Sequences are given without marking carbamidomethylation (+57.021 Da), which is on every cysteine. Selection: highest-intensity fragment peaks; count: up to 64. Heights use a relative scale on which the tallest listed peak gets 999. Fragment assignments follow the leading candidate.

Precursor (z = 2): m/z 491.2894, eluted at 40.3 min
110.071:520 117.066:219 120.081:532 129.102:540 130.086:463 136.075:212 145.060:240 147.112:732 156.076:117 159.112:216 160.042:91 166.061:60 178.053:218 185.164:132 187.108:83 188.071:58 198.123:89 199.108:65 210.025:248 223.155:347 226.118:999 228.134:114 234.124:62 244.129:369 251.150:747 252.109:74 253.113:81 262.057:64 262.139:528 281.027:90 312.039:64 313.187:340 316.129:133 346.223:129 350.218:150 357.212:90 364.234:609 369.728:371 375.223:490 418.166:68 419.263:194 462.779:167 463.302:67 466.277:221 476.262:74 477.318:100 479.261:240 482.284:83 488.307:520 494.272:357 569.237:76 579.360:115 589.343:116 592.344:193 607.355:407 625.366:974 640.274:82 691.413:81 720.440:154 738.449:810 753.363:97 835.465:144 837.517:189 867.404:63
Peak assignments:
ion	m/z
y1	147.112
y2	262.139
y3	375.223
y4	488.307
y5	625.366
y5²⁺	313.187
y6	738.449
y6²⁺	369.728
y7	837.517
y7²⁺	419.263
y8²⁺	462.779
b2	145.060
b3	244.129
b4	357.212
b5	494.272
b6	607.355
b7	720.440
b8	835.465
y1-H2O	129.102
y1-NH3	130.086
b3-H2O	226.118
b5-H2O	476.262
b6-H2O	589.343
a2	117.066
a5	466.277
a6	579.360
p-H2O²⁺	482.284
int. SV-CO	159.112
int. SV	187.108
int. LH-CO	223.155
int. LH	251.150
int. VLH	350.218
int. LHI	364.234
int. VLHI	463.302
int. LHIL	477.318
int. HILD	479.261
H immonium	110.071
Match: GSVLHILDK
How sure: secure
Mods: none | Chemical formula: C44H76N12O13 | Calculated mass: 980.5655 Da | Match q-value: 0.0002 | Residues whose order the peaks leave open: none

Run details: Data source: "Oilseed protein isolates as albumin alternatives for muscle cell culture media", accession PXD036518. Sample conditions: organism: Glycine max; material: soybean protein isolate; extract: alkaline extraction, acid precipitation, soluble at pH 7.2, ultrafiltration 3 kDa. Digestion was done with trypsin. Instrument and fragmentation method: Orbitrap Exploris 480, HCD.